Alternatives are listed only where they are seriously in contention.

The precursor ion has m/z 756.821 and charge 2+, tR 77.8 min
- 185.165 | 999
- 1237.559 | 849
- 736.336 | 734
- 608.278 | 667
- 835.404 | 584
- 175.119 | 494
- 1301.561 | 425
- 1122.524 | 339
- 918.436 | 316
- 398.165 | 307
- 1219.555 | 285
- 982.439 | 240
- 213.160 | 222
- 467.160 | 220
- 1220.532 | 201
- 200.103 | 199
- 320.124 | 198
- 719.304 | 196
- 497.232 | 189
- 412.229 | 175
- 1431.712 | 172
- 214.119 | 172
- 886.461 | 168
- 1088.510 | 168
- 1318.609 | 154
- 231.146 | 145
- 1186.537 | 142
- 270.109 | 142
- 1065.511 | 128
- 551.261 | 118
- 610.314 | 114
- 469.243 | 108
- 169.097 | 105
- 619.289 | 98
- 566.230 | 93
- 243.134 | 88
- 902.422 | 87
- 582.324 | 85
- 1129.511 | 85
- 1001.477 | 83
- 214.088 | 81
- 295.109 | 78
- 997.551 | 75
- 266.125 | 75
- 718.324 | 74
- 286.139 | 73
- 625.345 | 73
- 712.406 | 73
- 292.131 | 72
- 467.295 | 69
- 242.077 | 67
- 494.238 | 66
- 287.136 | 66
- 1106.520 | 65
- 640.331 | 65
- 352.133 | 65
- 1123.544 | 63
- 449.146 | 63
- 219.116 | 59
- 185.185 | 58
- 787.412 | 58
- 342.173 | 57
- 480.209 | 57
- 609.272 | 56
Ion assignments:
- 640.331: y6
- 787.412: y7
- 902.422: y8
- 1106.520: y10
- 1088.510: y10-H2O
- 242.077: b3-H2O
Potential peptides:
#1 DGSM[+15.9949]GFDFAGTYTK (confidence 90%)
PTMs: oxidation on M4
Theoretical neutral mass: 1511.6239 Da
Matched intensity: 4%
Backbone bonds with an ion: 4 of 13
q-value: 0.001
Protein: Activator of Hsp90 ATPase homologue 1/2-like C-terminal domain-containing protein (Rmet_5065, Q1LD49)
Position in protein: 59-72
Species: Cupriavidus metallidurans
Observed mass: 1511.627 Da
Order not shown by the fragments: D1-M4, G5-F6, A9-K14

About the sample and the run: The sample under study is from Cupriavidus metallidurans CH34. Sample conditions: medium: Tris-buffered mineral salt medium with sodium gluconate. Digestion: trypsin. The spectra come from Orbitrap Exploris 480, and fragmentation was by HCD.